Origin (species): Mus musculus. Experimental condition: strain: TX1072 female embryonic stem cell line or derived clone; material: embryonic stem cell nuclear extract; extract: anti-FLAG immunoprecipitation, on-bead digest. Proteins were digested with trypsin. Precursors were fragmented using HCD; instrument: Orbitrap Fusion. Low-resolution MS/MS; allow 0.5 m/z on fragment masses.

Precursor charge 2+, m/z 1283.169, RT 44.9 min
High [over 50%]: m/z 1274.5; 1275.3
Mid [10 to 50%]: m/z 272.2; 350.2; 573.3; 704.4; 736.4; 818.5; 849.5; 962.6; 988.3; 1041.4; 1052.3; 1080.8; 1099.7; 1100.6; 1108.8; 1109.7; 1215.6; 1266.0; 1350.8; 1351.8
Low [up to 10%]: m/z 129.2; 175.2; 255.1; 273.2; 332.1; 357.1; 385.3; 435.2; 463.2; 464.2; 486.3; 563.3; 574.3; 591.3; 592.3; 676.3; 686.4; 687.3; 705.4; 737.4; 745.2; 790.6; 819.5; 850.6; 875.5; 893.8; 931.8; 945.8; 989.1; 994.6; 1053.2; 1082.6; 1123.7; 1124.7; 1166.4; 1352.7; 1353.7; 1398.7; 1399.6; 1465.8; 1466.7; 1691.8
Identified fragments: y1 +R 175.2, y2 +P 272.2, y3 +I 385.3, y4 +T 486.3, y6 +YS 736.4, y7 +L 849.5, y8 +L 962.6, y9 +H 1099.7, y11 +HN 1350.8, y12 +D 1465.8, y16 2+ 931.8, y18 2+ +KL 1052.3, y19 2+ +L 1108.8, y20 2+ +D 1166.4, b3 +FSD 350.2, b4 +L 463.2, b5 +K 591.3, b6 +L 704.4, b7 +N 818.5, b8 +G 875.5, b10 +PQ 1100.6, b11 +D 1215.6, b12 +H 1352.7, b13 +N 1466.7, y2-NH3 255.1, b3-H2O 332.1, b6-H2O 686.4, a4 435.2, a5 563.3, a7 790.6, y5 or b5-H2O 573.3, y17 2+ or b17-H2O 2+ 988.3, p-H2O 2+ 1274.5, b4 M+1 464.2, b6 M+1 705.4, y6 M+1 737.4, b7 M+1 819.5, y7 M+1 850.6, y11 M+1 1351.8, b12 M+1 1353.7
Peptide matches: {"FSDLKLNGPQDHNHLLYSTIPR": "99%"}
PTMs: none; Chemical formula: C115H177N33O34; Explained intensity: 66%; Backbone bonds with an ion: 18 of 21; Neutral mass: 2564.323 Da